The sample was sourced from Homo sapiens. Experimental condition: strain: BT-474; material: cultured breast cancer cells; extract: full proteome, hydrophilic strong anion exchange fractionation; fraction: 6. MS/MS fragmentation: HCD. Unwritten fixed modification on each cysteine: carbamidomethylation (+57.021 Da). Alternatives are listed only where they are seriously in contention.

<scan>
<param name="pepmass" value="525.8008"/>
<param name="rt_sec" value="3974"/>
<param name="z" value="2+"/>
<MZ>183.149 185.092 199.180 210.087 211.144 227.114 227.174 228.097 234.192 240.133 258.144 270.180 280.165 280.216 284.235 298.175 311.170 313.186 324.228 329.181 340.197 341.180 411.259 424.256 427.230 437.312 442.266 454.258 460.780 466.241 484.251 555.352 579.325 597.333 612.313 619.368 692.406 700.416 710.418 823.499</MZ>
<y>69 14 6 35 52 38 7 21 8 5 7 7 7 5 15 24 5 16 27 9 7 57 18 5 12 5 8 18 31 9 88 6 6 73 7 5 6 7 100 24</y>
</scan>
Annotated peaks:
| m/z | ion |
|---|---|
| 227.11 | y2 +AH |
| 340.20 | y3 +L |
| 427.23 | y4 +S |
| 484.25 | y5 +G |
| 597.33 | y6 +L |
| 710.42 | y7 +L |
| 823.50 | y8 +I |
| 460.78 | y9++ +P |
| 228.10 | b2 +[+43.0058]-SP |
| 341.18 | b3 +I |
| 466.24 | y5-H2O |
| 579.33 | y6-H2O |
| 692.41 | y7-H2O |
| 210.09 | b2-H2O |
| 313.19 | a3 |
| 183.15 | internal PI-CO |
| 199.18 | internal IL-CO |
| 211.14 | internal PI |
| 227.17 | internal IL |
| 240.13 | internal LGS-H2O |
| 258.14 | internal LGS |
| 324.23 | internal PIL |
| 329.18 | internal GSLA |
| 437.31 | internal PILL |
Putative peptide: [+43.0058]-SPILLGSLAH
Probability: 99%
Modified residues: carbamylation on the N-terminus
Elemental formula: C47H79N13O14
Monoisotopic mass: 1049.5869 Da
Precursor error: +0.1 ppm
Intensity explained: 82%
From protein: 3-hydroxyisobutyrate dehydrogenase, mitochondrial (HIBADH, P31937)
Protein positions: 298-307
Taxon: Homo sapiens